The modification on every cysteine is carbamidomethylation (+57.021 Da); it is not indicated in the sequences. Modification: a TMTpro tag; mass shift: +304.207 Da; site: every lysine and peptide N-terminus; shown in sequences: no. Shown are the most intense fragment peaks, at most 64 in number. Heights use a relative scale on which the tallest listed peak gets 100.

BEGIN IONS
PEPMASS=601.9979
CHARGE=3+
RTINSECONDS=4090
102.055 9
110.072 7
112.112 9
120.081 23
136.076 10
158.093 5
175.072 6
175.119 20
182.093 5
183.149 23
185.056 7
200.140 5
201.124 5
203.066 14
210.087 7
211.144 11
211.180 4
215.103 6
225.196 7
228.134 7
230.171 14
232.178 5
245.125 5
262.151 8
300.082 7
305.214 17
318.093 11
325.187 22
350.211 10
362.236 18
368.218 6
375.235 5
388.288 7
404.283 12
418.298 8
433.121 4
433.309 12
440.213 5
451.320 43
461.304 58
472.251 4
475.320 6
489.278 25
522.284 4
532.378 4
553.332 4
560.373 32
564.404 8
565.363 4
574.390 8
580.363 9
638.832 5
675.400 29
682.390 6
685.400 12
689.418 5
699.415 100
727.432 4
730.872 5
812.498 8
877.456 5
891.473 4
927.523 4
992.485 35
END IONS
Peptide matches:
* GVVDSDDLPLNISR [0.99]
Molecular formula: C71[13C]7H131N19[15N]2O27
Calculated monoisotopic mass: 1802.9699 Da
Explained intensity: 68%
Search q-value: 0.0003
Precursor neutral mass: 1802.972 Da
What each peak is:
- y1-17, 158.093
- internal-DS-28, 175.072
- y1, 175.119
- internal-LP-28, 183.149
- internal-DS-18, 185.056
- internal-LN-28, 200.140
- internal-IS, 201.124
- internal-DS, 203.066
- internal-LP, 211.144
- internal-VD, 215.103
- internal-LN, 228.134
- y2-17, 245.125
- y2, 262.151
- internal-DSD-18, 300.082
- tag ion, 305.214
- internal-DSD, 318.093
- internal-PLN, 325.187
- y6(2+), 350.211
- b1, 362.236
- y3, 375.235
- internal-DSDD, 433.121
- a2, 433.309
- b2, 461.304
- y4-17, 472.251
- y4, 489.278
- a3, 532.378
- b3, 560.373
- b4, 675.400
- y6-17, 682.390
- y6, 699.415
- y7, 812.498
- b6, 877.456
- y8, 927.523
- b7, 992.485

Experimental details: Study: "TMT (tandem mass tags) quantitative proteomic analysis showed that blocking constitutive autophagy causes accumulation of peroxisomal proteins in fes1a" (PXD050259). Derived from Arabidopsis thaliana. Proteolysis: trypsin. The mass spectrometer used was Q Exactive HF, with HCD as the fragmentation method.